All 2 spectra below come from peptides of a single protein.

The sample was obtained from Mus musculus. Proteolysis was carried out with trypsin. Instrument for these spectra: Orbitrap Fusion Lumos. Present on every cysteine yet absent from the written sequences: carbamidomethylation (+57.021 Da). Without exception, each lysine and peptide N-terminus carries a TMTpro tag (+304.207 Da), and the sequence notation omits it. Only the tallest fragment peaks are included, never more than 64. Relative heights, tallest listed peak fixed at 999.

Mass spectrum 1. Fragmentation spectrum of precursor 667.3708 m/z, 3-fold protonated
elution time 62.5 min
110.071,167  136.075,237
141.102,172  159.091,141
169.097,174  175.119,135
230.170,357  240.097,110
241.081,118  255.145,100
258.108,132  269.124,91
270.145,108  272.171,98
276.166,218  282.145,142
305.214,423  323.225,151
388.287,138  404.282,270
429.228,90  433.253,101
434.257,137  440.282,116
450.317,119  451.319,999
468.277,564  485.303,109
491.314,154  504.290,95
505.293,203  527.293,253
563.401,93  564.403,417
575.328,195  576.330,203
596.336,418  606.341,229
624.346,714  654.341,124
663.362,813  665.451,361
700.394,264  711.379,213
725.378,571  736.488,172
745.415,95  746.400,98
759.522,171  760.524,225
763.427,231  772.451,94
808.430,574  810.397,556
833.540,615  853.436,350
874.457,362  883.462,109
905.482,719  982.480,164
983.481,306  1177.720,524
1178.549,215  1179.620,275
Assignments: y1 +K (451.319); y2 +L (564.403); y3 +T (665.451); y4 +A (736.488); y5 +P (833.540); b1 +V (404.282); b2 +S (491.314); b3 +D (606.341); b4 +G (663.362); b5 +M[+15.9949] (810.397); b5-CH4SO (746.400); b6-CH4SO (874.457); int PAT (270.145); whole tag (305.214)
Possible peptides:
1. VSDGM[+15.9949]QASAPATLK [99%]
Probable second peptide in the scan: YQEQELPPSPPSAPR (3+), giving y1 (175.119); y2 (272.171); y5 (527.293); b2 (596.336); y6 (624.346); y7 (711.379); b3 (725.378); y8 (808.430); b4 (853.436); y9 (905.482); b5 (982.480)

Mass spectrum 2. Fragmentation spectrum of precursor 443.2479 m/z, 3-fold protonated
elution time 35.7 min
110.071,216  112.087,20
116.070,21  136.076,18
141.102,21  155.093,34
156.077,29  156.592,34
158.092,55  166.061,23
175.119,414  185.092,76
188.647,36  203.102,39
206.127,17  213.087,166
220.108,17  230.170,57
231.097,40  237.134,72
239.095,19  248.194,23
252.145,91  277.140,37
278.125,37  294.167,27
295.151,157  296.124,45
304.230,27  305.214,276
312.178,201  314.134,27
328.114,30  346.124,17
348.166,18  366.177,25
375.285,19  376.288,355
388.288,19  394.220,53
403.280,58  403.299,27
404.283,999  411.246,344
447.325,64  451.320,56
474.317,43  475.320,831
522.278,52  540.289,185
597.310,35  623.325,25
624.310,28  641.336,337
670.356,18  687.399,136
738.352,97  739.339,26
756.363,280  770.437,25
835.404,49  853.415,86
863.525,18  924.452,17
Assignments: y1 +R (175.119); y2 +H (312.178); y2²⁺ (156.592); y3 +V (411.246); y3²⁺ (206.127); y4 +E (540.289); y5 +T (641.336); y6 +D (756.363); y7 +P (853.415); y8 +A (924.452); b1 +V (404.283); b2 +A (475.320); b4 +PD (687.399); y1-NH3 (158.092); y2-H2O (294.167); y2-NH3 (295.151); y3-NH3 (394.220); y4-H2O (522.278); y5-H2O (623.325); y5-NH3 (624.310); y6-H2O (738.352); y6-NH3 (739.339); y7-H2O (835.404); b5-H2O (770.437); a1 (376.288); a2 (447.325); int PD-CO (185.092); int TE-CO (203.102); int PD (213.087); int TE (231.097); int VH (237.134); int PDT-H2O (296.124); int PDT (314.134); int DTE-H2O (328.114); int DTE (346.124); int EVH-H2O (348.166); int EVH (366.177); imm. H (110.071); imm. R-NH3 (112.087); whole tag (305.214)
Possible peptides:
1. VAPDTEVHR [99%]

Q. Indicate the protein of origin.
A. Chondroitin sulfate proteoglycan 4 (Cspg4, Q8VHY0).